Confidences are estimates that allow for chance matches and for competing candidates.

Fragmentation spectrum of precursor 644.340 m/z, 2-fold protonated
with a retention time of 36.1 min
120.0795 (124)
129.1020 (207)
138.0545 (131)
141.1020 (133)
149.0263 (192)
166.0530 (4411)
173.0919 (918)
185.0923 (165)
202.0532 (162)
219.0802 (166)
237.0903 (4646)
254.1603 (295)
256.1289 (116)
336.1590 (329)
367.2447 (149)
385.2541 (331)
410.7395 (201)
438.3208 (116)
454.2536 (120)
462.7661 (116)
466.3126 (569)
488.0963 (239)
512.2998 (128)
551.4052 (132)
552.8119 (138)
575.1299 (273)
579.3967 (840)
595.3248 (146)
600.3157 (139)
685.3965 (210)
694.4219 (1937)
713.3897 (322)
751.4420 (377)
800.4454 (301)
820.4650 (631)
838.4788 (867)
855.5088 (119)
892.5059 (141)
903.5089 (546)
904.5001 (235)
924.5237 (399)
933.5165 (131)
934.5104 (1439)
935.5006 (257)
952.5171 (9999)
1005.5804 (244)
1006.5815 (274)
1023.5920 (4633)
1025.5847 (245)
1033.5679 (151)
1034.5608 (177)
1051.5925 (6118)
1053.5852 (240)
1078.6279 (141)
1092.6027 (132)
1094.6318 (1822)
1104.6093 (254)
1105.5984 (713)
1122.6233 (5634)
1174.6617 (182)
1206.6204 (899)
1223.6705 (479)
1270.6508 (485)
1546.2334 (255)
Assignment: RPIVIDGSNVAM(ox) (very high)
Modifications: oxidation on M12; Matched intensity: 85%; Backbone bonds with an ion: 10 of 11; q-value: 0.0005; Measured neutral mass: 1286.665 Da
Marked peaks:
m/z 166.0530: y1+
m/z 173.0919: y2-CH4SO+
m/z 219.0802: y2-H2O+
m/z 237.0903: y2+
m/z 254.1603: b2+
m/z 336.1590: y3+
m/z 367.2447: b3+
m/z 410.7395: b8-H2O++
m/z 438.3208: a4+
m/z 466.3126: b4+
m/z 551.4052: a5+
m/z 552.8119: b11-H2O++
m/z 579.3967: b5+
m/z 694.4219: b6+
m/z 751.4420: b7+
m/z 820.4650: b8-H2O+
m/z 838.4788: b8+
m/z 924.5237: a9+
m/z 934.5104: b9-H2O+
m/z 935.5006: b9-NH3+
m/z 952.5171: b9+
m/z 1023.5920: a10+
m/z 1033.5679: b10-H2O+
m/z 1034.5608: b10-NH3+
m/z 1051.5925: b10+
m/z 1094.6318: a11+
m/z 1104.6093: b11-H2O+
m/z 1105.5984: b11-NH3+
m/z 1122.6233: b11+

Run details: Taxon: Homo sapiens. Recorded for this sample: strain: C1R.B*07:02; material: B-lymphoblastoid cells; genotype: transfected with HLA-B*07:02; treatment: uninfected; extract: HLA class I peptides immunopurified with W6/32 antibody; fraction: pool 7. Digestion protocol: none (no protease). Spectra from Q Exactive.